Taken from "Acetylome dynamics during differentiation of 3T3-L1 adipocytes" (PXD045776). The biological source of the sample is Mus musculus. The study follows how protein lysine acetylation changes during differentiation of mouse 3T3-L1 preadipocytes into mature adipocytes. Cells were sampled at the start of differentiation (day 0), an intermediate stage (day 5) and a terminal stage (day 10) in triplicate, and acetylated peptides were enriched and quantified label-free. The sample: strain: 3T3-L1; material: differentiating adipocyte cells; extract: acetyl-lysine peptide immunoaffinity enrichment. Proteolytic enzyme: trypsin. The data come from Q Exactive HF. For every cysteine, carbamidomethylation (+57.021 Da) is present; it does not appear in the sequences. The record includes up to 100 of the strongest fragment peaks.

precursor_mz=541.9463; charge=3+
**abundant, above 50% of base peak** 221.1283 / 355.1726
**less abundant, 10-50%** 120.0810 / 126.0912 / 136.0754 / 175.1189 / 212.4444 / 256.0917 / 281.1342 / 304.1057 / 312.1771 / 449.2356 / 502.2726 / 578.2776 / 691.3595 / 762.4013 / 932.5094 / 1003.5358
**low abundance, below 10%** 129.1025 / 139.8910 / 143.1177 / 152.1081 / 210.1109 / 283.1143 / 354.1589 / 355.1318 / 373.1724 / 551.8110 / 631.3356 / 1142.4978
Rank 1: TFDSAVAK[Acetyl]ALEHHR
Est. probability: 0.99
Other possibilities: none
PTMs: acetylation on K8 | Chemical formula: C71H110N22O22 | Monoisotopic mass: 1622.8165 Da | Matched intensity: 57% | Bonds covered: 9 of 13 | Taxon: Mus musculus | Observed mass: 1622.817 Da | Order taken from the database: T1-A5
Peak labels: 120.0810: imm(F) | 126.0912: imm(K(ac)-NH3) | 143.1177: imm(K(ac)) | 175.1189: y1 | 221.1283: a2 | 281.1342: y4-NH3²⁺ | 312.1771: y2 | 373.1724: int DSAV | 449.2356: y3 | 502.2726: y8²⁺ | 551.8110: y9²⁺ | 578.2776: y4 | 691.3595: y5 | 762.4013: y6 | 932.5094: y7 | 1003.5358: y8